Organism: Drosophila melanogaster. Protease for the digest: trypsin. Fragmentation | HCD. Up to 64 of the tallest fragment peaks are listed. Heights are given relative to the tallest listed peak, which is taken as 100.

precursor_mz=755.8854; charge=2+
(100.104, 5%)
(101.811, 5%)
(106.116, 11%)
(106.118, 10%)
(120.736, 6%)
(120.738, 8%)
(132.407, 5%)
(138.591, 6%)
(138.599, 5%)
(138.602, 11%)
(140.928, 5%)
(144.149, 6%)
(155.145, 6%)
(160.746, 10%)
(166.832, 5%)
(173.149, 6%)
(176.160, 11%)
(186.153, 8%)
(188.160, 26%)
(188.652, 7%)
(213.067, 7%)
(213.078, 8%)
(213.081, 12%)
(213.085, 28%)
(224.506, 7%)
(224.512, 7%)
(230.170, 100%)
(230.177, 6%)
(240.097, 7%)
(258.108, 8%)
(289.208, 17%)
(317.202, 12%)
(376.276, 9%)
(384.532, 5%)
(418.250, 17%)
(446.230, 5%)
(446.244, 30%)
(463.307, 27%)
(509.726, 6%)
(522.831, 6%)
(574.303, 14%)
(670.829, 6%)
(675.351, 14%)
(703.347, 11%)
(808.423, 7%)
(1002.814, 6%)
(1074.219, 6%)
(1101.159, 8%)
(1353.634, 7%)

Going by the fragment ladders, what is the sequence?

Precursor record: m/z 755.8854 | charge 2+ | neutral mass 1509.756 Da.

y ladder (C-terminus first), start = water + proton (19.018):
y1 376.276: +357.258 = K(+229.16)
y2 463.307: +87.031 = S
y? 808.423: +345.116 = a stretch that the mass alone does not identify
MH+ exceeds the last y ion by 702.34, corresponding to a stretch that the mass alone does not identify

Series: b; read from: N-terminus; start: a proton (1.007):
b1 317.202: +316.195 = S with the terminal +229.16
b2 446.244: +129.042 = E
b3 574.303: +128.059 = Q
b4 703.347: +129.044 = E

Together the steps give [+229.1629]-SEQE(345.116 Da)SK[+229.1629], with each open stretch written as its mass.

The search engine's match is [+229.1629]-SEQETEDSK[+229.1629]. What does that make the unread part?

Gap 345.116 -> TED (345.117)
Calculated mass 1509.756 Da; observed 1509.756 Da.

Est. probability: 99%
Assignments:
* 376.28 = y1
* 463.31 = y2
* 808.42 = y5
* 317.20 = b1
* 446.24 = b2
* 574.30 = b3
* 703.35 = b4
* 289.21 = a1
* 418.25 = a2
* 675.35 = a4
* 230.17 = whole tag